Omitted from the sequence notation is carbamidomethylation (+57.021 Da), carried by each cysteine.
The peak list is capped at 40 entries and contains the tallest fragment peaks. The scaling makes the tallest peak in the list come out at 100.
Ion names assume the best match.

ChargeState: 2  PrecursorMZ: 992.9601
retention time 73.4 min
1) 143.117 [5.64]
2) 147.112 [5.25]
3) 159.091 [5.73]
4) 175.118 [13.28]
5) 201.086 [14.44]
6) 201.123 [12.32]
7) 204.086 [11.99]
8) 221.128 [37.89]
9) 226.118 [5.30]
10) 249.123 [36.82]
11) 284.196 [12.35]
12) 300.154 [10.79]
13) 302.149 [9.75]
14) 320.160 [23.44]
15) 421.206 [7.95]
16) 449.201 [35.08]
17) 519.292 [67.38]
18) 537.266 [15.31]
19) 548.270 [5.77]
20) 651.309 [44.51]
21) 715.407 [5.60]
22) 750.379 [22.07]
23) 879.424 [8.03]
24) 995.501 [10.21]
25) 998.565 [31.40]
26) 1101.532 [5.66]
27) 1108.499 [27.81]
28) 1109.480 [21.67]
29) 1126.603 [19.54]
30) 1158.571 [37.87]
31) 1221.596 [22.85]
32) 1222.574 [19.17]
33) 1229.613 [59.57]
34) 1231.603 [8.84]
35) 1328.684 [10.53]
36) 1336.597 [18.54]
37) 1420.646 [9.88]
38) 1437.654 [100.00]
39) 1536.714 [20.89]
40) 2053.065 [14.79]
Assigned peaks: 147.112 [y1], 537.266 [y4], 651.309 [y5], 750.379 [y6], 879.424 [y7], 1108.499 [y9], 1336.597 [y11], 1437.654 [y12], 1536.714 [y13], 249.123 [b2], 320.160 [b3], 449.201 [b4], 548.270 [b5], 302.149 [b3-H2O], 221.128 [a2], 421.206 [a4], 201.086 [internal AE], 201.123 [internal VT], 300.154 [internal AEV]
Candidates:
#1 TFAEVTDLDNEVNNM[Dioxidation]LK (good)
Formula: C83H133N21O33S
Calculated monoisotopic mass: 1983.9095 Da
Mass error: -2.0 ppm
Matched intensity: 53%
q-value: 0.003

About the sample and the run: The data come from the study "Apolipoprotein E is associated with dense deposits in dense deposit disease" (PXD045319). The material is from Homo sapiens. Cleavage enzyme: trypsin.